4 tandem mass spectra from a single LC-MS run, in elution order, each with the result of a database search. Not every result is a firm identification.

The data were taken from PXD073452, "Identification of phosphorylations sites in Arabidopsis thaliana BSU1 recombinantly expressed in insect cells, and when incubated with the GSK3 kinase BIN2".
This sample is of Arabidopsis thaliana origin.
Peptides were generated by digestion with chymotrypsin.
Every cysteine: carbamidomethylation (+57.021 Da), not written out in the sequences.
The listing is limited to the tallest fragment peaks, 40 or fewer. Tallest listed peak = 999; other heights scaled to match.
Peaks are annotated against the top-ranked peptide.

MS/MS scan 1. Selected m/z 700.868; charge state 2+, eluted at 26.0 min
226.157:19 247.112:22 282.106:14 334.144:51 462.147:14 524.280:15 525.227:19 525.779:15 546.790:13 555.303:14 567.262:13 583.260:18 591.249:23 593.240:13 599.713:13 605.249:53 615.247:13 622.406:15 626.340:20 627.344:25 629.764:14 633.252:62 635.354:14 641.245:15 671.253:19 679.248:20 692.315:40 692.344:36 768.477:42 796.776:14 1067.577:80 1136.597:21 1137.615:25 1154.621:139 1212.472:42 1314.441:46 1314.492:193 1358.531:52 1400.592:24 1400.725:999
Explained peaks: 247.112 = y2, 334.144 = y3, 633.252 = y6, 768.477 = b6, 1154.621 = b10, 626.340 = b11²⁺, 615.247 = y6-H2O, 622.406 = b5-NH3, 525.779 = b9-NH3²⁺, 1400.725 = p
Top hit: KIIRQEPSDSPM
Confidence: 90%
Alternative assignments: none close

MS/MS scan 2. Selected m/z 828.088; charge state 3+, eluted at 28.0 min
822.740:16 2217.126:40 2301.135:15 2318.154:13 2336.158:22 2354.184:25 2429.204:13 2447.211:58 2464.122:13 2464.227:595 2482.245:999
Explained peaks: 2217.126 = y22, 2354.184 = y23, 2336.158 = b23, 2318.154 = b23-H2O, 2482.245 = p
Top hit: QHGAETVGNRGGLVRTASLDQSTQ
Confidence: 60%
Alternative assignments: none close

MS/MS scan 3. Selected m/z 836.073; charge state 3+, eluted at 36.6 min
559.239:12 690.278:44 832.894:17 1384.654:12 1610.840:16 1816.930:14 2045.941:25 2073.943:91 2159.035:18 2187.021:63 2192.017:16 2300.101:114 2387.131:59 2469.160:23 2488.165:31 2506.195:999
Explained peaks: 1816.930 = y18, 559.239 = b5, 690.278 = b6, 2073.943 = b20, 2187.021 = b21, 2300.101 = b22, 2387.131 = b23, 2045.941 = a20, 2159.035 = a21, 2506.195 = p
Top hit: ADDKEMPAAVVDGHDQVTGHIIST
Confidence: 90%
Alternative assignments: none close

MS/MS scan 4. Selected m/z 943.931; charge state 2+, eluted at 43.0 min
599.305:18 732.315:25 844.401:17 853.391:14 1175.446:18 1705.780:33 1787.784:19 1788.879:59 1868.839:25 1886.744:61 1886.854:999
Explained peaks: 732.315 = y5, 1175.446 = y8, 1787.784 = y14, 599.305 = b6, 1705.780 = b14, 853.391 = b14²⁺, 1886.854 = p
Top hit: VKGEANISY(ph)ICSRFY
Confidence: 75%
Alternative assignments: VKGEANIS(ph)YICSRFY (10%)
Too few site-determining ions to place the modification firmly.